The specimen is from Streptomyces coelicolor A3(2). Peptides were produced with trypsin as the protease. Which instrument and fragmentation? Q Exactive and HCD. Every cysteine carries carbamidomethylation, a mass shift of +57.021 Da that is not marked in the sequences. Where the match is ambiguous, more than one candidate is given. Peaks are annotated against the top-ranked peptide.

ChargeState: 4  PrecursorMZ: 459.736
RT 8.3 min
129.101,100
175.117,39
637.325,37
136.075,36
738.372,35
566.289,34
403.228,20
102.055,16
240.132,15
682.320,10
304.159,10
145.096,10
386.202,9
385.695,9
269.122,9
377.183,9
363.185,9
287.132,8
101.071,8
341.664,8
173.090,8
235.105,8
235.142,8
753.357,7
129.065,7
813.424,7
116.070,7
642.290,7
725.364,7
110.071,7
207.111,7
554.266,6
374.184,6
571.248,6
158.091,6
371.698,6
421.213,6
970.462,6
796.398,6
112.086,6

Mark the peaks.
y1 +R at 175.117, y2 +E at 304.159, y3 +V at 403.228, y4 +Y at 566.289, y5 +A at 637.325, y6 +T at 738.372, b9²⁺ at 385.695, b10²⁺ +A at 421.213, b11 +E at 970.462, y1-NH3 at 158.091, y2-NH3 at 287.132, y3-NH3 at 386.202, b6-NH3 at 554.266, b8-NH3 at 682.320, b8-NH3²⁺ at 341.664, b9-NH3 at 753.357, b9-NH3²⁺ at 377.183, int. GA-CO at 101.071, int. GA at 129.065, int. TA-CO at 145.096, int. TA at 173.090, int. AY-CO at 207.111, int. AY at 235.105, imm(E) at 102.055, imm(R-NH3) at 112.086, imm(Y) at 136.075

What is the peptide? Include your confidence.
KGRDGGAGAAEKTAYVER [very high]

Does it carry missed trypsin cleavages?
The peptide has 3, after K1, R3 and K12.

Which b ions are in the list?
b9, b10 and b11.

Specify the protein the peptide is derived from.
Small ribosomal subunit protein uS5 (rpsE, P46790), residues 20 to 37.